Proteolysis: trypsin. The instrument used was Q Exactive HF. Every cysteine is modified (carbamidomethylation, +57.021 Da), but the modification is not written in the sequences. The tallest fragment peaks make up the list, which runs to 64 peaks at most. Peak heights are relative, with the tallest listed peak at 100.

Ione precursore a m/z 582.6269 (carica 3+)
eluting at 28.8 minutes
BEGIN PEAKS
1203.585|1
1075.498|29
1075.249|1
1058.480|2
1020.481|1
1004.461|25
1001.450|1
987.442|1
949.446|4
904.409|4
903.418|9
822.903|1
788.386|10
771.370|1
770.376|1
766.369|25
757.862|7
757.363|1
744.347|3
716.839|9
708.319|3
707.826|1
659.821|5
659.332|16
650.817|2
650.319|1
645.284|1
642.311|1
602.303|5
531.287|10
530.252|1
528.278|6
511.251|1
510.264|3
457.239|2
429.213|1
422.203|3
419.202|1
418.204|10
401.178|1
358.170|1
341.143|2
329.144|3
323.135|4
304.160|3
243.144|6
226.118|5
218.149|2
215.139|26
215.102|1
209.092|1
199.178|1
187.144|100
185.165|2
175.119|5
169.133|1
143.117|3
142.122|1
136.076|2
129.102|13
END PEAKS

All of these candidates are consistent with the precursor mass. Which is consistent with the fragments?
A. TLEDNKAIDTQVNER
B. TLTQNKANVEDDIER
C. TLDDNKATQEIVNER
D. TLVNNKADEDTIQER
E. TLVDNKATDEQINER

TLVDNKATDEQINER, labeled E.

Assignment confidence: 99%
Peaks accounted for: 175.119 -> y1, 187.144 -> a2, 215.102 -> VD internal, 215.139 -> b2, 243.144 -> NK internal, 304.160 -> y2, 329.144 -> VDN internal, 358.170 -> DNK internal, 401.178 -> y3-NH3, 418.204 -> y3, 457.239 -> VDNK internal, 511.251 -> y13(3+), 531.287 -> y4, 602.303 -> y10(2+), 642.311 -> y5-NH3, 650.319 -> y11-H2O(2+), 650.817 -> y11-NH3(2+), 659.332 -> y11(2+), 707.826 -> y12-H2O(2+), 708.319 -> y12-NH3(2+), 716.839 -> y12(2+), 757.363 -> y13-H2O(2+), 757.862 -> y13-NH3(2+), 766.369 -> y13(2+), 770.376 -> y6-H2O, 771.370 -> y6-NH3, 788.386 -> y6, 822.903 -> y14(2+), 903.418 -> y7, 987.442 -> y8-NH3, 1004.461 -> y8, 1058.480 -> y9-NH3, 1075.498 -> y9, 1203.585 -> y10